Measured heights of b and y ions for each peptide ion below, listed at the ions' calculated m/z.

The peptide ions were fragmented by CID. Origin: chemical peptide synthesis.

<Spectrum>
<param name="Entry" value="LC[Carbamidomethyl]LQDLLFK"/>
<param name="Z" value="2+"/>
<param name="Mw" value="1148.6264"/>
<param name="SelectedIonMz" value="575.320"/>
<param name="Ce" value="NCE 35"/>
<m_z>274.122 294.181 387.206 407.265 438.763 515.265 518.778 520.349 630.292 635.376 743.376 763.435 856.460 876.519 1003.528 1036.550</m_z>
<y>30 24 9 16 2 4 23 10 6 16 9 28 22 100 8 6</y>
<label>"b2" "y2" "b3" "y3" "y7^2+" "b4" "y8^2+" "y4" "b5" "y5" "b6" "y6" "b7" "y7" "b8" "y8"</label>
</Spectrum>

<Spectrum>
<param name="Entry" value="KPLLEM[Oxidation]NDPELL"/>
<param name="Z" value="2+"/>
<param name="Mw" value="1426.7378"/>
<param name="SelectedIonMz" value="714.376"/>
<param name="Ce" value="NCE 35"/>
<m_z>226.155 245.186 339.239 374.229 452.323 471.281 479.239 527.766 581.366 586.308 592.287 648.829 700.351 728.401 842.444 847.387 957.471 976.429 1054.524 1089.513 1183.566 1202.597 1296.650 1299.650</m_z>
<y>1 4 2 1 9 16 1 2 4 2 19 100 2 2 2 2 31 3 2 1 17 1 1 1</y>
<label>"b2" "y2" "b3" "y3" "b4" "y4" "b8^2+" "b9^2+" "b5" "y5" "b10^2+" "b11^2+" "y6" "b6" "b7" "y7" "b8" "y8" "b9" "y9" "b10" "y10" "b11" "y11"</label>
</Spectrum>

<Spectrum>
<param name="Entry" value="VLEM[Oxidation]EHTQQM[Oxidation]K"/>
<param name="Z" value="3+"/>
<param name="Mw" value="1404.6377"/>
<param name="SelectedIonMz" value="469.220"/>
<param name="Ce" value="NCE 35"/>
<m_z>147.113 147.578 213.160 275.636 294.148 326.160 342.202 378.173 394.690 422.207 428.697 459.211 489.238 492.726 532.729 550.265 556.756 597.250 618.280 630.273 651.313 653.792 755.339 788.372 917.415 984.445</m_z>
<y>1 1 16 1 1 1 2 1 1 1 1 3 1 1 10 1 5 100 1 1 1 27 1 1 1 1</y>
<label>"y1" "y2^2+" "b2" "y4^2+" "y2" "y5^2+" "b3" "b6^2+" "y6^2+" "y3" "b7^2+" "y7^2+" "b4" "b8^2+" "y8^2+" "y4" "b9^2+" "y9^2+" "b5" "b10^2+" "y5" "y10^2+" "b6" "y6" "y7" "b8"</label>
</Spectrum>